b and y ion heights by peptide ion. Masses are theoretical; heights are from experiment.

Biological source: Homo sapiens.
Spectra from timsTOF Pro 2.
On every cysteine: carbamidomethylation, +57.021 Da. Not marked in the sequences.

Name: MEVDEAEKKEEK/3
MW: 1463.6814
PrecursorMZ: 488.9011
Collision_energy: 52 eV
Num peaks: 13
261.090 269 b2+
276.155 482 y2+
405.198 220 y3+
431.237 875 y7++
533.293 999 y4+
553.272 448 y9++
595.274 145 b10++
604.228 372 b5+
661.388 241 y5+
790.430 344 y6+
861.468 193 y7+
990.510 289 y8+
1105.537 441 y9+

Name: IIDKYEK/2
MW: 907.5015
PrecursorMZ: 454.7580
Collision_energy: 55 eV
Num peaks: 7
276.155 804 y2+
439.219 562 y3+
567.314 999 y4+
633.361 643 b5+
682.341 287 y5+
762.403 655 b6+
795.425 655 y6+

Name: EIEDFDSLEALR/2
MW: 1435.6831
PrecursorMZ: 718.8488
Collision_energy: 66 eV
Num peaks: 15
175.119 139 y1+
243.134 181 b2+
288.203 88 y2+
359.240 516 y3+
372.177 70 b3+
487.203 116 b4+
488.283 221 y4+
601.367 88 y5+
634.272 73 b5+
688.399 978 y6+
803.426 999 y7+
836.331 15 b7+
950.494 645 y8+
1065.521 812 y9+
1194.564 431 y10+

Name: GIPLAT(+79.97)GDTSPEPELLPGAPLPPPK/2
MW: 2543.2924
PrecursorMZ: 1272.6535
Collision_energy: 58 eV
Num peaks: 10
341.218 706 y3+
438.271 999 y4+
452.287 402 b5+
648.408 206 y6+
690.322 815 b7+
776.466 358 y8+
873.519 890 y9+
986.603 434 y10+
1325.783 261 y13+
1551.878 489 y15+

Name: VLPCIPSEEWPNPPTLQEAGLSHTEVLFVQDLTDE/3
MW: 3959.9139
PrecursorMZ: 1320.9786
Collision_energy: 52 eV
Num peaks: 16
148.060 776 y1+
263.087 999 y2+
364.135 553 y3+
470.243 531 b4+
477.219 457 y4+
583.327 670 b5+
720.305 595 y6+
767.412 457 b7+
819.373 340 y7+
966.441 563 y8+
1025.497 542 b9+
1211.577 96 b10+
1327.650 446 b24++
1632.775 106 y14+
1802.881 383 y16+
1873.918 96 y17+

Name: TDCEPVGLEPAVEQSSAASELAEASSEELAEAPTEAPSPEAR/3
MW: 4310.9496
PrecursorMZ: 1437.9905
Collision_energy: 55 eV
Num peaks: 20
472.251 500 y4+
506.155 453 b4+
559.283 976 y5+
603.208 302 b5+
656.336 314 y6+
727.373 999 y7+
856.416 500 y8+
1001.424 790 b9+
1054.516 790 y10+
1125.553 801 y11+
1192.559 476 y23++
1254.596 267 y12+
1268.583 523 b12+
1271.593 395 y25++
1325.633 116 y13+
1438.717 616 y14+
1567.760 128 y15+
1696.802 256 y16+
1770.785 209 b17+
1783.834 302 y17+